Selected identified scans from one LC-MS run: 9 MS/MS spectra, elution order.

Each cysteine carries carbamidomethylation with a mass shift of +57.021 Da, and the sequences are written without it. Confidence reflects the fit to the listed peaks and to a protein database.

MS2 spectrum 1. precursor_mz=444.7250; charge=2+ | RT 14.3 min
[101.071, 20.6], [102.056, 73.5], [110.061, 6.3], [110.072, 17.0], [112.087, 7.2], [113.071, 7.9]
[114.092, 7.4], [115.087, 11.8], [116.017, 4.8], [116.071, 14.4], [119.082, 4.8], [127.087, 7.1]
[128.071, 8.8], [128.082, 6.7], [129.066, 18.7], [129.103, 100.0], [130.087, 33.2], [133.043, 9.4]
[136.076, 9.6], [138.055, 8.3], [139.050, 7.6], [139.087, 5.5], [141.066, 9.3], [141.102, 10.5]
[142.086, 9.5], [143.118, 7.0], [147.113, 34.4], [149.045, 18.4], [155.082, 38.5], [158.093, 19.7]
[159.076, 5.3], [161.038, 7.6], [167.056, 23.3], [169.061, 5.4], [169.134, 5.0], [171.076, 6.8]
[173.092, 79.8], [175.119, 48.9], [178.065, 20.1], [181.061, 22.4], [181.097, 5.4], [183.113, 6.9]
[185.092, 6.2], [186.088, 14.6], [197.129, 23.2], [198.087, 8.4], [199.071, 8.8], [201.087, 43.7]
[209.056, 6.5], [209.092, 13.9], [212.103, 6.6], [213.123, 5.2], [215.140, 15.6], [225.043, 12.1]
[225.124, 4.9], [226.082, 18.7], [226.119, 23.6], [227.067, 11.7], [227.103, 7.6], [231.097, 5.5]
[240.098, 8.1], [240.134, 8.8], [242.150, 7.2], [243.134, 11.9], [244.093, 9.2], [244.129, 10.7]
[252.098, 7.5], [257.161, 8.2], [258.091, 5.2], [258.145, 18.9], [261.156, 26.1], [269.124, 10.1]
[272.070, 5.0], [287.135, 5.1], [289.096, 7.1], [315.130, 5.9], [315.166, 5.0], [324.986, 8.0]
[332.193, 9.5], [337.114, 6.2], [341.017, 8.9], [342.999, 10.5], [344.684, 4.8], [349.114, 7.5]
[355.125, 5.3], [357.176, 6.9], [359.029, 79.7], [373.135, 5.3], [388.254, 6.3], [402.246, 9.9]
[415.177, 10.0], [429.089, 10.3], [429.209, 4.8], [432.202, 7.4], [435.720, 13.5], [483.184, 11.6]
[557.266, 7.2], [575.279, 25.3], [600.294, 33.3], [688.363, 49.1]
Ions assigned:
m/z 147.113: y_1
m/z 261.156: y_2
m/z 332.193: y_3
m/z 575.279: y_5
m/z 688.363: y_6
m/z 344.684: y_6++
m/z 201.087: b_2
m/z 129.103: y_1-H2O
m/z 130.087: y_1-NH3
m/z 244.129: y_2-NH3
m/z 315.166: y_3-NH3
m/z 429.209: y_4-NH3
m/z 173.092: a_2
m/z 435.720: p-H2O++
m/z 315.130: ENA internal
m/z 357.176: IEN internal
m/z 102.056: E immonium
What it could be:
- AEIENANK, probability 98%

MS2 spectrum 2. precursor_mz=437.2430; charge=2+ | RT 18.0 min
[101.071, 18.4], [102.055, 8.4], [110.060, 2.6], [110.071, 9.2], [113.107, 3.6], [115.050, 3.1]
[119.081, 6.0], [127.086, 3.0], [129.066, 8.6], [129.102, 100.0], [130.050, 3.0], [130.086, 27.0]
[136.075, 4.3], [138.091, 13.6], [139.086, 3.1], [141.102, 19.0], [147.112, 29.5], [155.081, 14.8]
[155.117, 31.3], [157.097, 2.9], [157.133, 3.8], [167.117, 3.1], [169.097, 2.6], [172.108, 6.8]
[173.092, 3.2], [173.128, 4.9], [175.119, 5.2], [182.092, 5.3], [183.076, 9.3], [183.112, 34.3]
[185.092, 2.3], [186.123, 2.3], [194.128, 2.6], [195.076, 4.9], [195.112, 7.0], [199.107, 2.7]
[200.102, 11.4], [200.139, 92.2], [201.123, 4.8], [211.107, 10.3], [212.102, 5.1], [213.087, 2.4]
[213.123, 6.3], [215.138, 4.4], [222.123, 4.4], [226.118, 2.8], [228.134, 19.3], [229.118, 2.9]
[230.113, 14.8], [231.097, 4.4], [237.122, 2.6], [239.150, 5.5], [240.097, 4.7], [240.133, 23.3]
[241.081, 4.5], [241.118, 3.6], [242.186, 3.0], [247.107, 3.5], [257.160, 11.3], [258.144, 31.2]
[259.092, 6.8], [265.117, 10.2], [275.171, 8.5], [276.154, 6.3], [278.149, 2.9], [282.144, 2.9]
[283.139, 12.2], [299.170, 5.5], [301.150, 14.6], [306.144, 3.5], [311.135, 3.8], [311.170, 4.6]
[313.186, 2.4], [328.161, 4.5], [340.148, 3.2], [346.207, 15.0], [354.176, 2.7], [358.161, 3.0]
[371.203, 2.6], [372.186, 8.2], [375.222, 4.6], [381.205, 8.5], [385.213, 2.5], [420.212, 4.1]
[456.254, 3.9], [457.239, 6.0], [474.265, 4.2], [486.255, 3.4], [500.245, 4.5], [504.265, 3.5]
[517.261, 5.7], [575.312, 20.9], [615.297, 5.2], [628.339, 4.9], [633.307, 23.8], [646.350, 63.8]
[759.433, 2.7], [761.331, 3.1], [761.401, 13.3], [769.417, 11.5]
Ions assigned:
m/z 147.112: y_1
m/z 275.171: y_2
m/z 346.207: y_3
m/z 474.265: y_4
m/z 575.312: y_5
m/z 646.350: y_6
m/z 759.433: y_7
m/z 228.134: b_2
m/z 299.170: b_3
m/z 129.102: y_1-H2O
m/z 130.086: y_1-NH3
m/z 257.160: y_2-H2O
m/z 258.144: y_2-NH3
m/z 456.254: y_4-H2O
m/z 457.239: y_4-NH3
m/z 628.339: y_6-H2O
m/z 211.107: b_2-NH3
m/z 282.144: b_3-NH3
m/z 200.139: a_2
m/z 283.139: ATQ-H2O internal
m/z 301.150: ATQ internal
m/z 328.161: QAQ internal
m/z 372.186: ATQA internal
m/z 101.071: Q immonium
What it could be:
- NLATQAQK, probability 99%

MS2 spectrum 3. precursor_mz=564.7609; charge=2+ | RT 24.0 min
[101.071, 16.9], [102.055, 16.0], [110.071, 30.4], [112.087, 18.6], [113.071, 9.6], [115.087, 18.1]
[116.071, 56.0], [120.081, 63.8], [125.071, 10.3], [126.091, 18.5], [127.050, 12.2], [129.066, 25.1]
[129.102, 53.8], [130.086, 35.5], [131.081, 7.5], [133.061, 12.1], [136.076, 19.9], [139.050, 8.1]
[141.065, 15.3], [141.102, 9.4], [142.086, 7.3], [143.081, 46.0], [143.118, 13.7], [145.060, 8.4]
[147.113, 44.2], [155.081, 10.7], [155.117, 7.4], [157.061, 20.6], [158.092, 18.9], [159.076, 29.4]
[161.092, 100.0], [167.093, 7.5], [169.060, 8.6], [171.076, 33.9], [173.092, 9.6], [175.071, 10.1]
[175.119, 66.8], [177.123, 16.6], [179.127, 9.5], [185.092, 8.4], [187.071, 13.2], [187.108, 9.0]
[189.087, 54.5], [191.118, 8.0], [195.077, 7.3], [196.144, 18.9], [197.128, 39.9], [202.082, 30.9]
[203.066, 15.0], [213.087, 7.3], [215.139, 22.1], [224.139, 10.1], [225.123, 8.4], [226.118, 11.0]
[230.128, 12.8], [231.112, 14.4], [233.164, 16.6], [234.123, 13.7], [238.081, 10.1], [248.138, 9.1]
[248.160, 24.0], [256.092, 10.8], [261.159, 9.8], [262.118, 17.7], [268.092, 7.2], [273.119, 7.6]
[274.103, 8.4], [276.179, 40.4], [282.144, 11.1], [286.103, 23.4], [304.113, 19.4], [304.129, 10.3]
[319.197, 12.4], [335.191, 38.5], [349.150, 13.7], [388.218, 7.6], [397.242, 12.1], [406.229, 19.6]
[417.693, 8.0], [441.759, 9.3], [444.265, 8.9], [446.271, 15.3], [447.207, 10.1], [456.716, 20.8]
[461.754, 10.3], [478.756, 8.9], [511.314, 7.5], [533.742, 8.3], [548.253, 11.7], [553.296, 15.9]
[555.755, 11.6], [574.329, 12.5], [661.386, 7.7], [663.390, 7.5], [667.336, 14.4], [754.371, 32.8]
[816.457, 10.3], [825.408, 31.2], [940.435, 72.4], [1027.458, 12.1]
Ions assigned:
m/z 147.113: y_1
m/z 248.160: y_2
m/z 335.191: y_3
m/z 406.229: y_4
m/z 553.296: y_5
m/z 667.336: y_6
m/z 754.371: y_7
m/z 825.408: y_8
m/z 940.435: y_9
m/z 1027.458: y_10
m/z 189.087: b_2
m/z 304.113: b_3
m/z 129.102: y_1-H2O
m/z 130.086: y_1-NH3
m/z 388.218: y_4-H2O
m/z 171.076: b_2-H2O
m/z 286.103: b_3-H2O
m/z 161.092: a_2
m/z 555.755: p-H2O++
m/z 256.092: SDA-H2O internal
m/z 273.119: ASN internal
m/z 274.103: SDA internal
m/z 349.150: SNF internal
m/z 120.081: F immonium
What it could be:
- TSDASNFASTK, probability 99%
Taxon: Brugia malayi

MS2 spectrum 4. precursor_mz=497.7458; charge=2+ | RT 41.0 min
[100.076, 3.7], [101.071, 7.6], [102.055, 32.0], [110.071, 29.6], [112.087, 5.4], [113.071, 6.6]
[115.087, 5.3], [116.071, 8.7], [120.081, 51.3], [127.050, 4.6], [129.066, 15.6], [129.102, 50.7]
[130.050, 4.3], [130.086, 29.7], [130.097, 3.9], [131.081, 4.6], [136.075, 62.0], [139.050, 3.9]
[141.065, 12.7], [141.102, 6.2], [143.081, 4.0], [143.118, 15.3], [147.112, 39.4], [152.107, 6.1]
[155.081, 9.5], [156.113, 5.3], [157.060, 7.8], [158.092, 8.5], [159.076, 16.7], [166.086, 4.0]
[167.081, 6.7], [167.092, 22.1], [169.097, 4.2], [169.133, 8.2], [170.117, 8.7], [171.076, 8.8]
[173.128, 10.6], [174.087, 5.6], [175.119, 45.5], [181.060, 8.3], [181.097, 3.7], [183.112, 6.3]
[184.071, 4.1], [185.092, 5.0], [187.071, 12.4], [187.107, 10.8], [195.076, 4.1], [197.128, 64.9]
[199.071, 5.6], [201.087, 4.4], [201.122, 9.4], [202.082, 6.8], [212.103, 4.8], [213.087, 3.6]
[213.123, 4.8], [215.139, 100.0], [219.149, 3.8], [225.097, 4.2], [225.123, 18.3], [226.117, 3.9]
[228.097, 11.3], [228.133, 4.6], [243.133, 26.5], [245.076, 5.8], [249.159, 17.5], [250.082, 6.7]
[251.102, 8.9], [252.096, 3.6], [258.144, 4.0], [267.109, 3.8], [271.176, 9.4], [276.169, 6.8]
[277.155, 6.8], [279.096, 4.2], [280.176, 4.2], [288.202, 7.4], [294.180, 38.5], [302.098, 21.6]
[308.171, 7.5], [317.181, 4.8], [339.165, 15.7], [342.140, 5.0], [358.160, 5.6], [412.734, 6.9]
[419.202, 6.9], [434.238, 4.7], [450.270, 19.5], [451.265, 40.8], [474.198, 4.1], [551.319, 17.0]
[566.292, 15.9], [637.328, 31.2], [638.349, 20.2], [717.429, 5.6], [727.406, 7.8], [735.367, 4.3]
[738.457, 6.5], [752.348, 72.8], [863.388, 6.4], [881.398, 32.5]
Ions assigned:
m/z 175.119: y_1
m/z 288.202: y_2
m/z 451.265: y_3
m/z 566.292: y_4
m/z 637.328: y_5
m/z 881.398: y_7
m/z 243.133: b_2
m/z 358.160: b_3
m/z 158.092: y_1-NH3
m/z 271.176: y_2-NH3
m/z 434.238: y_3-NH3
m/z 863.388: y_7-H2O
m/z 225.123: b_2-H2O
m/z 215.139: a_2
m/z 302.098: DAD internal
m/z 102.055: E immonium
m/z 112.087: R-NH3 immonium
m/z 136.075: Y immonium
What it could be:
- LEDADYIR, probability 99%
Taxon: Brugia malayi

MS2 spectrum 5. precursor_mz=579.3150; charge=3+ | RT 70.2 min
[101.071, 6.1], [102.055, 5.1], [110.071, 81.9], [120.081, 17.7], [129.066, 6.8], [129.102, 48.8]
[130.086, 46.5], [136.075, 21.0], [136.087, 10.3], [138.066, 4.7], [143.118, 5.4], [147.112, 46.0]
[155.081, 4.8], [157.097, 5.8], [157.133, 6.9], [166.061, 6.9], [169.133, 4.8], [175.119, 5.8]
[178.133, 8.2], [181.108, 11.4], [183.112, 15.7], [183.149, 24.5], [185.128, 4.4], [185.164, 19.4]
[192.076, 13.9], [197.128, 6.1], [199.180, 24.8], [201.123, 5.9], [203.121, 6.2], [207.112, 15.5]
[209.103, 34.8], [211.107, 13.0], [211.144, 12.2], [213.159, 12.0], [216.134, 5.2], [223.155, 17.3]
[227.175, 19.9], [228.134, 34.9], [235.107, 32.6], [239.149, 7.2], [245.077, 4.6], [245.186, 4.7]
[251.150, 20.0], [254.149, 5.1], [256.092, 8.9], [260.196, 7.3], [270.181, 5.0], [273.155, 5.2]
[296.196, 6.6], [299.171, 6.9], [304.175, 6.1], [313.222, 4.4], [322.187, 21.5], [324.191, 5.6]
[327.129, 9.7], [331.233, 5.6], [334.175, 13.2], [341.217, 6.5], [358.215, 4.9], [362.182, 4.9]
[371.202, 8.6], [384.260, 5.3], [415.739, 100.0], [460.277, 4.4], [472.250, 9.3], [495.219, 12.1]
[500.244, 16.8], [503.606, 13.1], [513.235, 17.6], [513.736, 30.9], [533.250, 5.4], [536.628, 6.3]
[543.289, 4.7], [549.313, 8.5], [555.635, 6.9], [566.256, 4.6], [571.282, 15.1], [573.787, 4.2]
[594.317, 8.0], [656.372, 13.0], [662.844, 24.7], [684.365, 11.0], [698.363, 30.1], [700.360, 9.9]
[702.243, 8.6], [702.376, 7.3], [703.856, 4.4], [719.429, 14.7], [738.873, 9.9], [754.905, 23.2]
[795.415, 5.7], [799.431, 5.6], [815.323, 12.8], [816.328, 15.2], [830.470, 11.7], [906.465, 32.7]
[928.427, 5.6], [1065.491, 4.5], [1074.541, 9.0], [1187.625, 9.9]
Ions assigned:
m/z 147.112: y_1
m/z 260.196: y_2
m/z 331.233: y_3
m/z 460.277: y_4
m/z 830.470: y_7
m/z 415.739: y_7++
m/z 1074.541: y_9
m/z 1187.625: y_10
m/z 594.317: y_10++
m/z 662.844: y_11++
m/z 698.363: y_12++
m/z 754.905: y_13++
m/z 503.606: y_13+++
m/z 536.628: y_14+++
m/z 555.635: y_15+++
m/z 129.066: b_2
m/z 228.134: b_3
m/z 341.217: b_4
m/z 549.313: b_6
m/z 906.465: b_9
m/z 738.873: b_14++
m/z 795.415: b_15++
m/z 129.102: y_1-H2O
m/z 130.086: y_1-NH3
m/z 313.222: y_3-H2O
m/z 101.071: a_2
m/z 270.181: GVL internal
m/z 322.187: LAH internal
m/z 371.202: DVR internal
m/z 495.219: HLED internal
m/z 500.244: EDVR internal
m/z 102.055: E immonium
m/z 110.071: H immonium
What it could be:
- AGVLAHLEDVRDEALK, probability 99%

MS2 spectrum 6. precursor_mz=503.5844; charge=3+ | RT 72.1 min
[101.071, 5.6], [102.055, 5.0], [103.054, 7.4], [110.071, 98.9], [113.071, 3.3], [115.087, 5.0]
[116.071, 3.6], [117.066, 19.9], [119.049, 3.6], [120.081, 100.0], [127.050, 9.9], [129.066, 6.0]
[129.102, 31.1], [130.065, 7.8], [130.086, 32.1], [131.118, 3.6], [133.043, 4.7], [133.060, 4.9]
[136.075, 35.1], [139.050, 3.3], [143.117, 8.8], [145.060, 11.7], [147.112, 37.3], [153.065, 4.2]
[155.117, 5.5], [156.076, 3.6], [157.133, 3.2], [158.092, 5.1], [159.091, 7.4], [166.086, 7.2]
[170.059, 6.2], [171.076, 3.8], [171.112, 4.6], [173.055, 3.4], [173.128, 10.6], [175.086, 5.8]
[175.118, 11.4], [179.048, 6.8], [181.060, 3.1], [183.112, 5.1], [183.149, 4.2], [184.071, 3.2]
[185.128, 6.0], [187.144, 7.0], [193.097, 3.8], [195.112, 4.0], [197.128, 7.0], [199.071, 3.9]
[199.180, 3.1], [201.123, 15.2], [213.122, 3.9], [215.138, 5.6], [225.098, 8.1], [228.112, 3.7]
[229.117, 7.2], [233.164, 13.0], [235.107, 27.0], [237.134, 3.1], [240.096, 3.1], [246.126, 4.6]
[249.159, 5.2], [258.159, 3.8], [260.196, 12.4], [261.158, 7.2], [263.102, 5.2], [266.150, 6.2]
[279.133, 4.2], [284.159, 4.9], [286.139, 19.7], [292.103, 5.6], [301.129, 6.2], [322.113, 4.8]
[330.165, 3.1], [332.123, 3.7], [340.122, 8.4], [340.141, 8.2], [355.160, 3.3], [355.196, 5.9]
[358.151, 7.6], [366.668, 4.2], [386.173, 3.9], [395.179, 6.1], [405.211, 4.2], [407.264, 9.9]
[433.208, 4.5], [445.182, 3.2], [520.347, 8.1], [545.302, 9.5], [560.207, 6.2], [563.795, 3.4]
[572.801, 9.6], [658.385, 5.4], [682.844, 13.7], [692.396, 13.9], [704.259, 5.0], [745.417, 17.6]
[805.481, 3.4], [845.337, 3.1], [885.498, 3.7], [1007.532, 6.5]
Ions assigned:
m/z 147.112: y_1
m/z 260.196: y_2
m/z 407.264: y_3
m/z 520.347: y_4
m/z 692.396: y_6
m/z 805.481: y_7
m/z 1007.532: y_9
m/z 572.801: y_10++
m/z 682.844: y_12++
m/z 145.060: b_2
m/z 704.259: b_7
m/z 129.102: y_1-H2O
m/z 130.086: y_1-NH3
m/z 563.795: y_10-H2O++
m/z 127.050: b_2-H2O
m/z 184.071: b_3-H2O
m/z 117.066: a_2
m/z 143.117: LG-CO internal
m/z 171.112: LG internal
m/z 173.055: GD internal
m/z 201.123: DL-CO internal
m/z 225.098: HS internal
m/z 229.117: DL internal
m/z 233.164: LF-CO internal
m/z 261.158: LF internal
m/z 286.139: DLG internal
m/z 301.129: YH internal
m/z 322.113: HSD-H2O internal
m/z 340.122: HSD internal
m/z 358.151: GYH internal
m/z 433.208: GDLF internal
m/z 445.182: SGYH internal
m/z 110.071: H immonium
m/z 120.081: F immonium
m/z 136.075: Y immonium
What it could be:
- GSGYHSDLGDLFIK, probability 99%
Taxon: Brugia malayi

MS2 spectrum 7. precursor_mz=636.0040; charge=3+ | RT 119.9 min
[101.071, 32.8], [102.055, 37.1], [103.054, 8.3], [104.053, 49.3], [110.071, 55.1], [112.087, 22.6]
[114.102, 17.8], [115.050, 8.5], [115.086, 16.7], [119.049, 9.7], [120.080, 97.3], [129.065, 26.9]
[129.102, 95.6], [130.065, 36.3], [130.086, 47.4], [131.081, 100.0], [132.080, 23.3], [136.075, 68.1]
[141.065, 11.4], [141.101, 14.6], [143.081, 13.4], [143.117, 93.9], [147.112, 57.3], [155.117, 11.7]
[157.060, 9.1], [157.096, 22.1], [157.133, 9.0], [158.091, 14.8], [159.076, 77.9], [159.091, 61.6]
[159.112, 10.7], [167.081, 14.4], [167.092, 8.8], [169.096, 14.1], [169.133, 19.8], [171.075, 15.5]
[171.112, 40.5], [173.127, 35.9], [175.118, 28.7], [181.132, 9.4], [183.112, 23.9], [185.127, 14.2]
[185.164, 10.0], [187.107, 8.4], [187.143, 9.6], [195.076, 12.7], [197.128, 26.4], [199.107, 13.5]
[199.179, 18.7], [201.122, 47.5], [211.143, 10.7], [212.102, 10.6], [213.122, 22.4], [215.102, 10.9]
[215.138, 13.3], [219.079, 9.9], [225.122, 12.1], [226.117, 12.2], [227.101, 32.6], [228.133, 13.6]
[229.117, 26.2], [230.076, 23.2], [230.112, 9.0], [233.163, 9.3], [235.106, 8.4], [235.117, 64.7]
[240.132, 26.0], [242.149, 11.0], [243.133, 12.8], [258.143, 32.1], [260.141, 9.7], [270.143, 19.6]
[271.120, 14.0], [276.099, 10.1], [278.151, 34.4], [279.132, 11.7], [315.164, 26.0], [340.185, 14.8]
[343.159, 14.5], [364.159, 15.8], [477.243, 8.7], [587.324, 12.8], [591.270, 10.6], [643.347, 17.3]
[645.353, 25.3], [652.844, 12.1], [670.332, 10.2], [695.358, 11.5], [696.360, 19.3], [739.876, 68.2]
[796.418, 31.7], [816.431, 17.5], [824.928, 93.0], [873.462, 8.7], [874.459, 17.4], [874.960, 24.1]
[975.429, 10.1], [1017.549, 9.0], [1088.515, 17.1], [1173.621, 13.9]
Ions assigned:
m/z 147.112: y_1
m/z 278.151: y_2
m/z 1017.549: y_8
m/z 587.324: y_10++
m/z 652.844: y_11++
m/z 696.360: y_12++
m/z 739.876: y_13++
m/z 796.418: y_14++
m/z 824.928: y_15++
m/z 874.459: y_16++
m/z 159.076: b_2
m/z 258.143: b_3
m/z 315.164: b_4
m/z 129.102: y_1-H2O
m/z 130.086: y_1-NH3
m/z 260.141: y_2-H2O
m/z 141.065: b_2-H2O
m/z 240.132: b_3-H2O
m/z 131.081: a_2
m/z 228.133: AVG internal
m/z 276.099: SMG internal
m/z 340.185: PEL internal
m/z 102.055: E immonium
m/z 104.053: M immonium
m/z 112.087: R-NH3 immonium
m/z 874.960: y_16++ isotope
What it could be:
- SAVGISSMGVMRPELIMK, probability 99%
Taxon: Brugia malayi

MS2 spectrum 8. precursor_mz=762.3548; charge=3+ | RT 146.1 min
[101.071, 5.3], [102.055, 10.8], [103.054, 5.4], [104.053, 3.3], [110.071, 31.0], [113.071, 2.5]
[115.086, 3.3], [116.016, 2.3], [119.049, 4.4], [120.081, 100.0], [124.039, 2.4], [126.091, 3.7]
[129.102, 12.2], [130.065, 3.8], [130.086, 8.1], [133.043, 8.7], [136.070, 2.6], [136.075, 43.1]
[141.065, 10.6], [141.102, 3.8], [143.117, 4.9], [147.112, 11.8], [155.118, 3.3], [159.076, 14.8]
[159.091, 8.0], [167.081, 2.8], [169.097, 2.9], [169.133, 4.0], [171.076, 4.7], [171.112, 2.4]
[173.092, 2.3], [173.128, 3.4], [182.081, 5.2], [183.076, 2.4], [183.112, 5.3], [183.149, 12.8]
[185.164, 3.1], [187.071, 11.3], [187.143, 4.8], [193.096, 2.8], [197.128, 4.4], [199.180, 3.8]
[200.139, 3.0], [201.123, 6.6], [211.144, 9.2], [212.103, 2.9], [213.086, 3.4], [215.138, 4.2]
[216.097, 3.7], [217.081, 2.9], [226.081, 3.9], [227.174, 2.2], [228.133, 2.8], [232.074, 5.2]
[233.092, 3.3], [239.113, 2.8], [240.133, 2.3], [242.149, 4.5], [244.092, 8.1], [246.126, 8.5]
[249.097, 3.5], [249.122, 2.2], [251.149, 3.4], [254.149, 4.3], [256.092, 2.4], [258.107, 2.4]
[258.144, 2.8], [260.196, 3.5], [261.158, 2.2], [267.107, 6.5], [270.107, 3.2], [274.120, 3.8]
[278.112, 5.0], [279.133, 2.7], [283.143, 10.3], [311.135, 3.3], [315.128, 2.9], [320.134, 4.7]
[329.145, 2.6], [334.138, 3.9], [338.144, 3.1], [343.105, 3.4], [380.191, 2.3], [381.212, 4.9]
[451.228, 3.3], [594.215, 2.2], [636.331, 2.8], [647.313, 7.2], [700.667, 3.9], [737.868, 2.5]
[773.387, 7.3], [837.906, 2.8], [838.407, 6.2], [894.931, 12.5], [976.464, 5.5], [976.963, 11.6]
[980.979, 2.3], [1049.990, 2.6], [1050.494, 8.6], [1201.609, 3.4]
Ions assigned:
m/z 147.112: y_1
m/z 381.212: y_3
m/z 647.313: y_5
m/z 1201.609: y_10
m/z 737.868: y_12++
m/z 773.387: y_13++
m/z 837.906: y_14++
m/z 894.931: y_15++
m/z 976.464: y_16++
m/z 1049.990: y_17++
m/z 187.071: b_2
m/z 334.138: b_3
m/z 129.102: y_1-H2O
m/z 130.086: y_1-NH3
m/z 594.215: b_5-NH3
m/z 159.076: a_2
m/z 199.180: IL-CO internal
m/z 216.097: NE-CO internal
m/z 226.081: NE-H2O internal
m/z 227.174: IL internal
m/z 232.074: AC internal
m/z 239.113: HE-CO internal
m/z 242.149: LQ internal
m/z 244.092: NE internal
m/z 246.126: CI-CO internal
m/z 249.097: HE-H2O internal
m/z 251.149: IH internal
m/z 258.107: QE internal
m/z 267.107: HE internal
m/z 274.120: CI internal
m/z 278.112: YN internal
m/z 283.143: FY-CO internal
m/z 311.135: FY internal
m/z 315.128: NEA internal
m/z 320.134: HEA-H2O internal
m/z 329.145: QEA internal
m/z 338.144: HEA internal
m/z 380.191: IHE internal
m/z 451.228: EAIH internal
m/z 101.071: Q immonium
m/z 102.055: E immonium
m/z 110.071: H immonium
m/z 120.081: F immonium
m/z 133.043: C(cam) immonium
m/z 136.075: Y immonium
m/z 976.963: y_16++ isotope
What it could be:
- GEFYNEACILQEAIHEAYK, probability 99%
Taxon: Brugia malayi

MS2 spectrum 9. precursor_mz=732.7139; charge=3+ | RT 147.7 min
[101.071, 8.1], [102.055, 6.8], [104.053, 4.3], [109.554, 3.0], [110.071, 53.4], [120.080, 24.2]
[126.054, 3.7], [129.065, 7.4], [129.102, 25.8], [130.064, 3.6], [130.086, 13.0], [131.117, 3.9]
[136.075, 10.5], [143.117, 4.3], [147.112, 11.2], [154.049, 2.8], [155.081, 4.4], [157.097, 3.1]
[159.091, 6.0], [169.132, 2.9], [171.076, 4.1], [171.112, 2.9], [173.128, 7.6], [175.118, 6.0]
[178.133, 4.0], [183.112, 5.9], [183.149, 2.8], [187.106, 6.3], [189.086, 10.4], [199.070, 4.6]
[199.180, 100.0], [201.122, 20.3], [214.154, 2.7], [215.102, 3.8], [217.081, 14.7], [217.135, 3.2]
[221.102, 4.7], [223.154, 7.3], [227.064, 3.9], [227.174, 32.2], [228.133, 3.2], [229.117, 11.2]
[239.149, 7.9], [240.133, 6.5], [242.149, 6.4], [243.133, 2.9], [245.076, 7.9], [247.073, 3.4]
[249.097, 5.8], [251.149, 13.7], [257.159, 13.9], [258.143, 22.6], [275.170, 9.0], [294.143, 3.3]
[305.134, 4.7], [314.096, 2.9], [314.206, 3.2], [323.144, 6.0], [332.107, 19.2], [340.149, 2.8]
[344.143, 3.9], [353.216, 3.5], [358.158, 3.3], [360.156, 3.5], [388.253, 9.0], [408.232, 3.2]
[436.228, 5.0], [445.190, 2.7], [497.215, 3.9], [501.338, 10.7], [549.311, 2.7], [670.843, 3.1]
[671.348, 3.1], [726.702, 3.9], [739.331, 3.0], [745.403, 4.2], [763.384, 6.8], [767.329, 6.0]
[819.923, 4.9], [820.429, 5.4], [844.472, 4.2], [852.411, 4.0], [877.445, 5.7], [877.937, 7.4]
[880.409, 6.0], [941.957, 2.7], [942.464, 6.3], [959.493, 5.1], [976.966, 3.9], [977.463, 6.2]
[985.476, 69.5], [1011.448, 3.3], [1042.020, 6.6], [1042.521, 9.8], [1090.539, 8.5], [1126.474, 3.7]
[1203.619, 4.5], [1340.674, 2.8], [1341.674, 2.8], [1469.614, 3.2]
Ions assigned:
m/z 147.112: y_1
m/z 275.170: y_2
m/z 388.253: y_3
m/z 501.338: y_4
m/z 745.403: y_6
m/z 844.472: y_7
m/z 959.493: y_8
m/z 1090.539: y_9
m/z 1203.619: y_10
m/z 1340.674: y_11
m/z 670.843: y_11++
m/z 763.384: y_13++
m/z 819.923: y_14++
m/z 877.445: y_15++
m/z 941.957: y_16++
m/z 985.476: y_17++
m/z 1042.020: y_18++
m/z 227.174: b_2
m/z 314.206: b_3
m/z 129.102: y_1-H2O
m/z 130.086: y_1-NH3
m/z 257.159: y_2-H2O
m/z 258.143: y_2-NH3
m/z 942.464: y_8-NH3
m/z 976.966: y_17-NH3++
m/z 199.180: a_2
m/z 726.702: p-H2O+++
m/z 143.117: LG-CO internal
m/z 171.112: LG internal
m/z 173.128: LS-CO internal
m/z 183.112: LS-H2O internal
m/z 187.106: DV-CO internal
m/z 189.086: SE-CO internal
m/z 199.070: SE-H2O internal
m/z 201.122: LS internal
m/z 214.154: LQ-CO internal
m/z 215.102: DV internal
m/z 217.081: SE internal
m/z 223.154: HL-CO internal
m/z 227.064: ED-H2O internal
m/z 229.117: DL internal
m/z 242.149: LQ internal
m/z 245.076: ED internal
m/z 247.073: MD internal
m/z 251.149: HL internal
m/z 314.096: SED-H2O internal
m/z 323.144: GQH internal
m/z 332.107: SED internal
m/z 340.149: EDL-H2O internal
m/z 344.143: DVE internal
m/z 358.158: EDL internal
m/z 360.156: LMD internal
m/z 436.228: LGQH internal
m/z 445.190: LSED internal
m/z 497.215: HLMD internal
m/z 101.071: Q immonium
m/z 102.055: E immonium
m/z 104.053: M immonium
m/z 110.071: H immonium
m/z 671.348: y_11++ isotope
m/z 820.429: y_14++ isotope
m/z 977.463: y_17-NH3++ isotope
m/z 1042.521: y_18++ isotope
m/z 1341.674: y_11 isotope
What it could be:
- LLSEDLGQHLMDVEDLLQK, probability 99%

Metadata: The sample was prepared from Brugia malayi. The study maps N-linked glycosylation sites across the proteome of the filarial parasite Brugia malayi at three host stages: adult female worms, adult male worms and microfilariae. Tryptic peptides were deglycosylated with PNGase F in 18O water, either without enrichment (total) or after Fbs1-GYR enrichment of N-glycopeptides. Each stage sample was a pooled lysate analysed in technical triplicate. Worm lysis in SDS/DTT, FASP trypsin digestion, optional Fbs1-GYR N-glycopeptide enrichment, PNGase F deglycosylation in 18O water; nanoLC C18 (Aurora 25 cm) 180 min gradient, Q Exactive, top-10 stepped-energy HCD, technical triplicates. Experimental condition: material: microfilariae; time: microfilariae; treatment: PNGase F deglycosylation in 18O water; extract: total tryptic peptides (no enrichment). The protease used was trypsin. The instrument was Q Exactive, and the fragmentation method was HCD.